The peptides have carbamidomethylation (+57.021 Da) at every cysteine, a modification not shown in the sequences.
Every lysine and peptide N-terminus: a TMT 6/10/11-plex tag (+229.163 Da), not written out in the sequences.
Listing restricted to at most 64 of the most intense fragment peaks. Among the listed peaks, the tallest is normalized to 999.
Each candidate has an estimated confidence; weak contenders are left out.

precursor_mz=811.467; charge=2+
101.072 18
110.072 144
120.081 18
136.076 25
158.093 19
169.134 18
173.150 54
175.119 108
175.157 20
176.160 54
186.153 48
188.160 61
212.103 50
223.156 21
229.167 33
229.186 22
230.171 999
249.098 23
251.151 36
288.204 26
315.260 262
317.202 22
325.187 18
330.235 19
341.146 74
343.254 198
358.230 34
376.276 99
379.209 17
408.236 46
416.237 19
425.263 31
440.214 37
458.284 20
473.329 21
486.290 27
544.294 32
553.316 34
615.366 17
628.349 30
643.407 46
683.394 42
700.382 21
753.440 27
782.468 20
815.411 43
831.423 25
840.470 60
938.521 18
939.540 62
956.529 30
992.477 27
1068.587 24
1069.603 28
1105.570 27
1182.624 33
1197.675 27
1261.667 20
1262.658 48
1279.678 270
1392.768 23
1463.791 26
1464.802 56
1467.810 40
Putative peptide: LPNEVSSLQHLR (prob. 99%)
Modified residues: only the fixed ones
Formula: C68[13C]4H121N20[15N]O21
Cleavages seen: 11 of 11
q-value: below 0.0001
Protein match: Leucine-rich repeat-containing protein 20 (Lrrc20, Q8CI70)
Species: Mus musculus
Residues the ladder does not order: none
Peak labels:
101.072 18 immonium Q
110.072 144 immonium H
120.081 18 ?
136.076 25 ?
158.093 19 y1-17
169.134 18 ?
173.150 54 ?
175.119 108 y1
175.157 20 ?
176.160 54 ?
186.153 48 ?
188.160 61 ?
212.103 50 int. PN
223.156 21 int. HL-28
229.167 33 ?
229.186 22 ?
230.171 999 cleaved tag
249.098 23 ?
251.151 36 int. HL
288.204 26 y2
315.260 262 a1
317.202 22 ?
325.187 18 ?
330.235 19 ?
341.146 74 int. PNE
343.254 198 b1
358.230 34 ?
376.276 99 ?
379.209 17 int. LQH
408.236 46 y3-17
416.237 19 ?
425.263 31 y3
440.214 37 int. PNEV
458.284 20 ?
473.329 21 ?
486.290 27 ?
544.294 32 ?
553.316 34 ?
615.366 17 ?
628.349 30 ?
643.407 46 ?
683.394 42 b4
700.382 21 ?
753.440 27 y6
782.468 20 b5
815.411 43 ?
831.423 25 ?
840.470 60 y7
938.521 18 b7-18
939.540 62 y8
956.529 30 b7
992.477 27 ?
1068.587 24 y9
1069.603 28 b8
1105.570 27 ?
1182.624 33 y10
1197.675 27 b9
1261.667 20 y11-18
1262.658 48 y11-17
1279.678 270 y11
1392.768 23 ?
1463.791 26 ?
1464.802 56 ?
1467.810 40 ?

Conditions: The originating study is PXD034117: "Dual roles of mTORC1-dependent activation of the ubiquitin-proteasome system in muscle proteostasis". This one is from Mus musculus. Recorded for this sample: material: skeletal muscle. Protein digestion was performed with trypsin. MS instrument: Q Exactive HF.